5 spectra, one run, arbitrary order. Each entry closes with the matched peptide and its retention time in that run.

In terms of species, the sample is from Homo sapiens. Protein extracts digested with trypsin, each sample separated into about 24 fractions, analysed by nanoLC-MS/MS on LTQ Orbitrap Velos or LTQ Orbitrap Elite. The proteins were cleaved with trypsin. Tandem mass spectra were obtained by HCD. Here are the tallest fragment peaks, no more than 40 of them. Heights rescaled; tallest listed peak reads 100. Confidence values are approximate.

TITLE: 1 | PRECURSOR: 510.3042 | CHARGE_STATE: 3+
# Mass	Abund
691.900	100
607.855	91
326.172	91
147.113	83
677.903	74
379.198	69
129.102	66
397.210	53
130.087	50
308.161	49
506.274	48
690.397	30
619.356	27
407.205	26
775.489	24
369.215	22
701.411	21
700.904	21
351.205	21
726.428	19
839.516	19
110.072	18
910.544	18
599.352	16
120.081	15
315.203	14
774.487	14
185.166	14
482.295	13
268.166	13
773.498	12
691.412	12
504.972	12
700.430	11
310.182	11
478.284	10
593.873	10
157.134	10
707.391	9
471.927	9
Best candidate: RSYVLALGRPTPAK
Posterior probability: 99%
Lower-ranked matches: none
Fragment annotation:
| m/z | ion |
|---|---|
| 691.900 | b13^2 |
| 607.855 | b11^2 |
| 147.113 | y1 |
| 677.903 | y13-18^2 |
| 129.102 | y1-18 |
| 130.087 | y1-17 |
| 506.274 | b4 |
| 690.397 | b6 |
| 619.356 | b5 |
| 407.205 | b3 |
| 726.428 | y7 |
| 839.516 | y8 |
| 910.544 | y9 |
| 315.203 | y3 |
| 310.182 | b5^2 |
tR = 28.2 min

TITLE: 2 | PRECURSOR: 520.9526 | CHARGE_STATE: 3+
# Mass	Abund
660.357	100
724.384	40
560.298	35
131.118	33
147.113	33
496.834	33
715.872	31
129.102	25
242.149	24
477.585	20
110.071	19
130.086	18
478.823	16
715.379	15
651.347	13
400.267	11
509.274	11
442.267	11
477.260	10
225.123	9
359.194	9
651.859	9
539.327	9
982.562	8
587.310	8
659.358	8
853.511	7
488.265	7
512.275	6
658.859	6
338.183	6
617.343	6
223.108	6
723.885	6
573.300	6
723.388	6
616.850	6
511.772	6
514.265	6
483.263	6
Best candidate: LQSLHEGRTPPPTK
Posterior probability: 99%
Lower-ranked matches: none
Fragment annotation:
| m/z | ion |
|---|---|
| 660.357 | y12^2 |
| 724.384 | y13^2 |
| 560.298 | b10^2 |
| 147.113 | y1 |
| 715.872 | y13-17^2 |
| 129.102 | y1-18 |
| 242.149 | b2 |
| 110.071 | imm(H) |
| 130.086 | y1-17 |
| 715.379 | y13-18^2 |
| 651.347 | y12-18^2 |
| 442.267 | b4 |
| 225.123 | b2-17 |
| 512.275 | b9^2 iso1 |
| 338.183 | int(SLH) |
| 511.772 | b9^2 |
| 483.263 | y13^3 |
tR = 15.4 min

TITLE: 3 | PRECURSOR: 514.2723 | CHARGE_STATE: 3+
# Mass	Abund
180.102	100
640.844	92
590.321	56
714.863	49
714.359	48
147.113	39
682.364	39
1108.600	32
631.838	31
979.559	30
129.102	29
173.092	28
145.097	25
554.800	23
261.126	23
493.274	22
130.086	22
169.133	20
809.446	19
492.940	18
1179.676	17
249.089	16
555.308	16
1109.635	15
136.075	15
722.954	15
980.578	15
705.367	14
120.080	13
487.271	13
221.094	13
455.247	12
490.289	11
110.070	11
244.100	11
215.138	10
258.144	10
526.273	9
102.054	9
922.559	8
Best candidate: IM(ox)TAEGLYRITEK
Posterior probability: 99%
Lower-ranked matches: none
Fragment annotation:
| m/z | ion |
|---|---|
| 180.102 | y3-18^2 |
| 640.844 | y11^2 |
| 590.321 | y10^2 |
| 714.863 | y12^2 iso1 |
| 714.359 | y12^2 |
| 147.113 | y1 |
| 682.364 | y12-64^2 |
| 1108.600 | y9 |
| 631.838 | y11-18^2 |
| 979.559 | y8 |
| 129.102 | y1-18 |
| 173.092 | int(TA) |
| 145.097 | int(TA-28) |
| 554.800 | y9^2 |
| 261.126 | b2 |
| 493.274 | precursor-64^3 iso1 |
| 130.086 | y1-17 |
| 809.446 | y6 |
| 492.940 | precursor-64^3 |
| 249.089 | int(M(ox)T) |
| 136.075 | imm(Y) |
| 705.367 | y12-18^2 |
| 221.094 | int(M(ox)T-28) |
| 490.289 | y4 |
| 215.138 | int(IT) |
| 258.144 | y2-18 |
| 526.273 | b9^2 |
| 102.054 | imm(E) |
tR = 32.5 min

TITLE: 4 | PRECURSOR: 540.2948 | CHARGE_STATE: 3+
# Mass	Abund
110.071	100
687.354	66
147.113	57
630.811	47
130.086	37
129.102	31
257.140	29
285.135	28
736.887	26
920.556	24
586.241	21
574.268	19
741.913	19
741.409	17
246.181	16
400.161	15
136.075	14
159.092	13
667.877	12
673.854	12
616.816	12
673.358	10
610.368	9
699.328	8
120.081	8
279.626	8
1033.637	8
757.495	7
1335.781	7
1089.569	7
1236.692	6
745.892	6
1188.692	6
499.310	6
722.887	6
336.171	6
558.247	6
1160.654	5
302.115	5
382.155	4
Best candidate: HFDWLYERLLVK
Posterior probability: 99%
Lower-ranked matches: none
Fragment annotation:
| m/z | ion |
|---|---|
| 110.071 | imm(H) |
| 687.354 | b10^2 |
| 147.113 | y1 |
| 630.811 | b9^2 |
| 130.086 | y1-17 |
| 129.102 | y1-18 |
| 257.140 | a2 |
| 285.135 | b2 |
| 736.887 | b11^2 |
| 920.556 | y7 |
| 586.241 | b4 |
| 574.268 | b8^2 |
| 741.913 | y11^2 iso1 |
| 741.409 | y11^2 |
| 246.181 | y2 |
| 400.161 | b3 |
| 136.075 | imm(Y) |
| 159.092 | imm(W) |
| 667.877 | y10^2 |
| 610.368 | y9^2 |
| 699.328 | b5 |
| 120.081 | imm(F) |
| 1033.637 | y8 |
| 757.495 | y6 |
| 558.247 | a4 |
| 302.115 | int(DW) |
| 382.155 | b3-18 |
tR = 48.9 min

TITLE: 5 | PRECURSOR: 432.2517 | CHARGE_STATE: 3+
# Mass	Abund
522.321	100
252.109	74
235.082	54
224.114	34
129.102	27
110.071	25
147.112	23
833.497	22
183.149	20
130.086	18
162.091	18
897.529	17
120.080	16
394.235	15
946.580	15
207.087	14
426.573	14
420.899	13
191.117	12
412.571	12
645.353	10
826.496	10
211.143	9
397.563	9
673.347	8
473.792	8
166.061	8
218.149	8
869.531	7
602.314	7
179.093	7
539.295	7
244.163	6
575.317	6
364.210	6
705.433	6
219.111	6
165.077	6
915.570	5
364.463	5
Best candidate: NHPLQIRAFAK
Posterior probability: 99%
Lower-ranked matches: none
Fragment annotation:
| m/z | ion |
|---|---|
| 522.321 | y9^2 |
| 252.109 | b2 |
| 235.082 | b2-17 |
| 224.114 | a2 |
| 129.102 | y1-18 |
| 110.071 | imm(H) |
| 147.112 | y1 |
| 833.497 | y7 |
| 183.149 | int(PL-28) |
| 130.086 | y1-17 |
| 120.080 | imm(F) |
| 394.235 | y10^3 |
| 946.580 | y8 |
| 426.573 | precursor-17^3 |
| 191.117 | int(AF-28) |
| 211.143 | int(PL) |
| 473.792 | y8^2 |
| 218.149 | y2 |
| 539.295 | b9^2 |
| 705.433 | y6 |
| 219.111 | int(AF) |
tR = 25.9 min